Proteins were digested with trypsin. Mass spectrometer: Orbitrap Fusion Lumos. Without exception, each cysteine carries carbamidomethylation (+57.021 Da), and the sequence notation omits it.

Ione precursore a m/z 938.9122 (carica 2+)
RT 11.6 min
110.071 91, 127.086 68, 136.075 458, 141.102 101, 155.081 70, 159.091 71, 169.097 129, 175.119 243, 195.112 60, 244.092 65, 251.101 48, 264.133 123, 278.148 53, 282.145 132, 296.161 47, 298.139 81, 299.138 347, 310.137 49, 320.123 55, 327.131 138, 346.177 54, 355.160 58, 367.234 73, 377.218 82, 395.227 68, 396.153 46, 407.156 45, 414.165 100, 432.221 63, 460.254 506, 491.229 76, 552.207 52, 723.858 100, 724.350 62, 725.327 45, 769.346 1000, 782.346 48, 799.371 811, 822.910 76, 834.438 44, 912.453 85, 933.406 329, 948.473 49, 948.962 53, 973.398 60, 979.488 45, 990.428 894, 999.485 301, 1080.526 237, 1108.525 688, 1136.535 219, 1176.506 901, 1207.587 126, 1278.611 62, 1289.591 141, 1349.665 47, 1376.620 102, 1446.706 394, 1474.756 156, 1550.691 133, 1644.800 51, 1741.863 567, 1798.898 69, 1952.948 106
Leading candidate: YYSSSIWGPTCDGLDR (prob. 99%)
Formula: C82H117N21O28S
Calculated monoisotopic mass: 1875.8098 Da
Mass error: +0.0 ppm
Explained intensity: 38%
Backbone bonds with an ion: 9 of 15
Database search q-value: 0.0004
Order not shown by the fragments: P9-D12, G13-D15
Labelled peaks:
110.071 91 unassigned, 127.086 68 unassigned, 136.075 458 imm. Y, 141.102 101 unassigned, 155.081 70 unassigned, 159.091 71 imm. W, 169.097 129 unassigned, 175.119 243 y1, 195.112 60 unassigned, 244.092 65 unassigned, 251.101 48 unassigned, 264.133 123 unassigned, 278.148 53 unassigned, 282.145 132 unassigned, 296.161 47 unassigned, 298.139 81 unassigned, 299.138 347 a2, 310.137 49 unassigned, 320.123 55 unassigned, 327.131 138 b2, 346.177 54 unassigned, 355.160 58 unassigned, 367.234 73 unassigned, 377.218 82 unassigned, 395.227 68 unassigned, 396.153 46 b3-H2O, 407.156 45 unassigned, 414.165 100 b3, 432.221 63 unassigned, 460.254 506 y4, 491.229 76 unassigned, 552.207 52 unassigned, 723.858 100 unassigned, 724.350 62 unassigned, 725.327 45 unassigned, 769.346 1000 unassigned, 782.346 48 unassigned, 799.371 811 unassigned, 822.910 76 unassigned, 834.438 44 unassigned, 912.453 85 unassigned, 933.406 329 y8, 948.473 49 unassigned, 948.962 53 unassigned, 973.398 60 y9-NH3, 979.488 45 unassigned, 990.428 894 y9, 999.485 301 unassigned, 1080.526 237 unassigned, 1108.525 688 unassigned, 1136.535 219 unassigned, 1176.506 901 y10, 1207.587 126 unassigned, 1278.611 62 unassigned, 1289.591 141 y11, 1349.665 47 unassigned, 1376.620 102 y12, 1446.706 394 unassigned, 1474.756 156 unassigned, 1550.691 133 y14, 1644.800 51 unassigned, 1741.863 567 unassigned, 1798.898 69 unassigned, 1952.948 106 unassigned